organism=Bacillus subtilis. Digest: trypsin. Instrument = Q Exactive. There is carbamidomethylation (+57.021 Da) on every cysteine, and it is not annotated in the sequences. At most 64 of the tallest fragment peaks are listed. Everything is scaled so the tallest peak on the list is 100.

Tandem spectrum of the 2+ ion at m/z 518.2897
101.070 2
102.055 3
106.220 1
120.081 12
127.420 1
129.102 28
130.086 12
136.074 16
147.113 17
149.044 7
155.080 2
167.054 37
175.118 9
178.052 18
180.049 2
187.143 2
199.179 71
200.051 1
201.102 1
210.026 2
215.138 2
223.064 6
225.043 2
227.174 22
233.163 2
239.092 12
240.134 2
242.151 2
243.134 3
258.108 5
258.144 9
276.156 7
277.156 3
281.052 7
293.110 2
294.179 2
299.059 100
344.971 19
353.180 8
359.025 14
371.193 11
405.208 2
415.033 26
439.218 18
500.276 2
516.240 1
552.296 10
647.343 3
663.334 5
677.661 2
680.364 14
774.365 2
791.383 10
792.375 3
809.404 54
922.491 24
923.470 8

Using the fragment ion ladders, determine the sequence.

Precursor (2+) at m/z 518.2897: neutral mass 1034.565 Da.

The y ions, taken from the C-terminus, build up from water plus a proton (19.018):
y1 147.113: +128.095 = K
y2 276.156: +129.043 = E
y3 439.218: +163.062 = Y
y4 552.296: +113.078 = L/I
y5 680.364: +128.068 = Q
y6 809.404: +129.040 = E
y7 922.491: +113.087 = L/I
Last y ion to whole peptide (MH+): 113.08 = L/I

Spectrum assigned to LLEQLYEK (calc. 1034.565 Da). The mass differences alone cannot distinguish L from I.

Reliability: high
Peak assignments:
| m/z | ion |
|---|---|
| 147.11 | y1 |
| 276.16 | y2 |
| 439.22 | y3 |
| 552.30 | y4 |
| 680.36 | y5 |
| 809.40 | y6 |
| 405.21 | y6^2 |
| 922.49 | y7 |
| 227.17 | b2 |
| 129.10 | y1-H2O |
| 130.09 | y1-NH3 |
| 258.14 | y2-H2O |
| 663.33 | y5-NH3 |
| 791.38 | y6-H2O |
| 792.38 | y6-NH3 |
| 199.18 | a2 |
| 215.14 | internal LE-CO |
| 242.15 | internal QL |
| 243.13 | internal LE |
| 258.11 | internal EQ |
| 277.16 | internal LY |
| 353.18 | internal LEQ-H2O |
| 371.19 | internal LEQ |
| 101.07 | imm. Q |
| 102.06 | imm. E |
| 136.07 | imm. Y |